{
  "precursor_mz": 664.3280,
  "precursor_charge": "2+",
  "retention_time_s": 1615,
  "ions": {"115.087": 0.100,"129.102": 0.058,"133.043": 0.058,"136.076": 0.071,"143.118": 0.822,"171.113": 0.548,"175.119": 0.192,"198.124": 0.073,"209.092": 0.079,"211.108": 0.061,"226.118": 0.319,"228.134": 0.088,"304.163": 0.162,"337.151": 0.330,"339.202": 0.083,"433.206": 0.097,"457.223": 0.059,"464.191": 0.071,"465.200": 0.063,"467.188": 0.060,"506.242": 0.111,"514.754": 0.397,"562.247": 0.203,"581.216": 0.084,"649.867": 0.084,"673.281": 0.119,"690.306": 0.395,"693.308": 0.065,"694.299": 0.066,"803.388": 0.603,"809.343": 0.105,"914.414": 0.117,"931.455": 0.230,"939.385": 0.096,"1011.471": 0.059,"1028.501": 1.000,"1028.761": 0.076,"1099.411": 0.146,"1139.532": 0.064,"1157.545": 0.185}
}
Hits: {"AVEPQLQEEER": "99%"}
Modified residues: none
Chemical formula: C55H90N16O22
Calculated monoisotopic mass: 1326.6416 Da
Error: -0.1 ppm
Share of listed intensity explained: 77%
Backbone bonds with an ion: 9 of 10
Protein match: Phospholipid transfer protein (PLTP, P55058)
Measured neutral mass: 1326.641 Da
Residues whose order the peaks leave open: A1-V2
What each peak is: [(1028.501, "y8"), (143.118, "a2"), (803.388, "y6"), (171.113, "b2"), (514.754, "y8 2+"), (690.306, "y5"), (226.118, "internal PQ"), (931.455, "y7"), (562.247, "y4"), (175.119, "y1"), (1157.545, "y9"), (304.163, "y2"), (673.281, "y5-NH3"), (914.414, "y7-NH3"), (506.242, "y8-NH3 2+"), (433.206, "y3"), (339.202, "internal PQL"), (198.124, "internal PQ-CO"), (1139.532, "y9-H2O"), (1011.471, "y8-NH3"), (457.223, "y7-H2O 2+")]

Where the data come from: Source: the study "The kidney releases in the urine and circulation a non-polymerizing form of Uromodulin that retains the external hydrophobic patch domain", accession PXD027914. This sample is of Homo sapiens origin. Experimental condition: material: urine; method: Orbitrap Exploris 480, FAIMS 3 compensation voltages, 180 min gradient. Cleavage enzyme: trypsin. Ion dissociation was performed by HCD.